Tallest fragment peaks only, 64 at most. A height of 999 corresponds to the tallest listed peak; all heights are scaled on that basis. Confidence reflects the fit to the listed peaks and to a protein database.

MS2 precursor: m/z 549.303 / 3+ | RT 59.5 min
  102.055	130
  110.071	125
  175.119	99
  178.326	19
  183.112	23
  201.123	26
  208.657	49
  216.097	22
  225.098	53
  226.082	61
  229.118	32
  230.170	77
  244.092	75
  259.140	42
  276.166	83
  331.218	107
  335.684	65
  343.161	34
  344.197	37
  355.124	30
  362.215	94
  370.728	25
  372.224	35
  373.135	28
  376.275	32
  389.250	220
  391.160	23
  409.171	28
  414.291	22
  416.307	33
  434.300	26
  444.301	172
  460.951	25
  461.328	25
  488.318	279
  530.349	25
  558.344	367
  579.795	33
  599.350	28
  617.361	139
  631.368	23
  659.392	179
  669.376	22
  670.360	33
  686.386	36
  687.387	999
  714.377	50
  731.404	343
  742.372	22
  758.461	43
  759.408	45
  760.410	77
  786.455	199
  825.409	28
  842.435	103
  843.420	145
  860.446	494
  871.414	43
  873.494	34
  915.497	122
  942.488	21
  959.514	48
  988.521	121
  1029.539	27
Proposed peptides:
* [+229.1629]-TINEVENQ[+0.9840]VLTR | 0.99
PTMs: a TMT 6/10/11-plex tag on the N-terminus and deamidation on Q8
Elemental formula: C67[13C]4H121N18[15N]O25
Calculated mass: 1644.8886 Da
Explained intensity: 81%
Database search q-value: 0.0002
From protein: Alpha-actinin-3 (Actn3, O88990)
Position in protein: 740-751
Precursor neutral mass: 1644.887 Da
Identified fragments: 102.055 -> Imm-E; 175.119 -> y1; 201.123 -> internal-EV-CO; 216.097 -> internal-NE-CO; 226.082 -> internal-NE-H2O; 229.118 -> internal-EV; 230.170 -> cleaved tag; 244.092 -> internal-NE; 259.140 -> y2-NH3; 276.166 -> y2; 331.218 -> b1; 343.161 -> internal-NEV; 355.124 -> internal-ENQ[+0.9840]-H2O; 372.224 -> y3-NH3; 373.135 -> internal-ENQ[+0.9840]; 389.250 -> y3; 416.307 -> a2; 444.301 -> b2; 488.318 -> y4; 530.349 -> a3; 558.344 -> b3; 599.350 -> y5-H2O; 617.361 -> y5; 659.392 -> a4; 669.376 -> b4-H2O; 670.360 -> b4-NH3; 687.387 -> b4; 714.377 -> y6-NH3; 731.404 -> y6; 758.461 -> a5; 786.455 -> b5; 842.435 -> y7-H2O; 843.420 -> y7-NH3; 860.446 -> y7; 915.497 -> b6; 942.488 -> y8-NH3; 959.514 -> y8; 1029.539 -> b7

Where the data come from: Organism: Mus musculus. Sample details: strain: C57BL/6J; material: quadriceps muscle; extract: TiO2 phosphopeptide enrichment (acetyl-lysine flow-through); sex: female; mixed groups: young, aged, aged + Corylin, pooled reference. Protein digestion was performed with trypsin. Run on Orbitrap Fusion Lumos.